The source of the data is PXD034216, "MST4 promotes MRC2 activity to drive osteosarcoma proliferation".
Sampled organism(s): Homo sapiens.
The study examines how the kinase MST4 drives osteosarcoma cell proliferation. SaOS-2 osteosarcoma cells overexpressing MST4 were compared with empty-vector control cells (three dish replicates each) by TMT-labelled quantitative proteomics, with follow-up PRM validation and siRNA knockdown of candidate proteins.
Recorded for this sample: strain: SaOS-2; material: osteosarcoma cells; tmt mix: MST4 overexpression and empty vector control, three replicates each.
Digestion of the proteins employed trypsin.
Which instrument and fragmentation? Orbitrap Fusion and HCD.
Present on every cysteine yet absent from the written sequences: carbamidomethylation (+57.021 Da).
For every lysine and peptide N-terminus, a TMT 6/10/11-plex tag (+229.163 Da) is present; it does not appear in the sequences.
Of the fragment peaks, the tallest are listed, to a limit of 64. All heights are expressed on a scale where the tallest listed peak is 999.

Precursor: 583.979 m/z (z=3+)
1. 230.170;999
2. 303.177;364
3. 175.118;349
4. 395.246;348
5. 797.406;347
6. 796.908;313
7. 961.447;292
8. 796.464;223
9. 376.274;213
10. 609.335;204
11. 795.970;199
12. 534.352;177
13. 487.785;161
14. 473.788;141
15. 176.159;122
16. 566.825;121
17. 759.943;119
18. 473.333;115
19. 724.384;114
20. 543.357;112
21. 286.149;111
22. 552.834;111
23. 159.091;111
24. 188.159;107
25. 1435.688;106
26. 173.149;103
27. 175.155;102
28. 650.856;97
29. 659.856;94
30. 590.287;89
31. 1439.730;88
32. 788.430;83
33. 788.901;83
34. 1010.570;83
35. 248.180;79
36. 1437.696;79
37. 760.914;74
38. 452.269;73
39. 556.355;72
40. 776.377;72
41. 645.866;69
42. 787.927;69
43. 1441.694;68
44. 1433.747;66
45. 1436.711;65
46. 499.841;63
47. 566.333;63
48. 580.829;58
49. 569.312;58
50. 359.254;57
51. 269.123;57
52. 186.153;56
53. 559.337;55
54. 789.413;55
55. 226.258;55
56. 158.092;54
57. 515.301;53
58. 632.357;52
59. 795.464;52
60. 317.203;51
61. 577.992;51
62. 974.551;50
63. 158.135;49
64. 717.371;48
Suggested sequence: SKDGGAWGTEQR (confidence 99%)
Theoretical neutral mass: 1748.9211 Da; Explained intensity: 46%; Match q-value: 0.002; Protein: Galectin-1 (LGALS1, P09382); Specificity: one end was not made by the enzyme; Order taken from the database: K2-D3
Ion assignments: 158.092 -> y1-NH3; 159.091 -> immonium W; 175.118 -> y1; 230.170 -> cleaved tag; 286.149 -> y2-NH3; 303.177 -> y2; 317.203 -> b1; 395.246 -> b3 2+; 452.269 -> b5 2+; 487.785 -> b6 2+; 580.829 -> b7 2+; 590.287 -> y5; 609.335 -> b8 2+; 650.856 -> b9-H2O 2+; 659.856 -> b9 2+; 717.371 -> y11 2+; 724.384 -> b10 2+; 776.377 -> y6; 961.447 -> y9; 974.551 -> b6; 1433.747 -> y11